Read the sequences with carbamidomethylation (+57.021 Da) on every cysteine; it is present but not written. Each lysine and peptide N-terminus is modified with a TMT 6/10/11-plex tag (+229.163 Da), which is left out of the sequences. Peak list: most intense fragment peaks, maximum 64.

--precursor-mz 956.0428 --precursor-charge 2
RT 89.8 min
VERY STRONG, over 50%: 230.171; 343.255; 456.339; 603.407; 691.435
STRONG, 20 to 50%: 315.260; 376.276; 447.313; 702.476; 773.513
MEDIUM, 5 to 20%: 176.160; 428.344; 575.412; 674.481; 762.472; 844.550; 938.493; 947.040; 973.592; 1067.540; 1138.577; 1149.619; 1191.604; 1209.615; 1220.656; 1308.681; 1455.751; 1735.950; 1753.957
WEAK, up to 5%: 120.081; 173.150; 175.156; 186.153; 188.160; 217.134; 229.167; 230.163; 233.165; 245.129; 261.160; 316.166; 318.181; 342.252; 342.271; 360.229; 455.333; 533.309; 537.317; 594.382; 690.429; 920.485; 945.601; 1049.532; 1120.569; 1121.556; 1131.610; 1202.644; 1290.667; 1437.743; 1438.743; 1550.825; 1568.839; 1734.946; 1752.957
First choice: not identified
Neutral mass: 1910.071 Da

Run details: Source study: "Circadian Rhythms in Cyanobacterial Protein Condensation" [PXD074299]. The sample under study is from Synechococcus elongatus PCC 7942 = FACHB-805. Recorded for this sample: strain: PCC 7942; time: dusk; extract: soluble supernatant fraction. Proteins were proteolysed with trypsin. For these measurements the instrument was Orbitrap Fusion Lumos and fragmentation was done by HCD.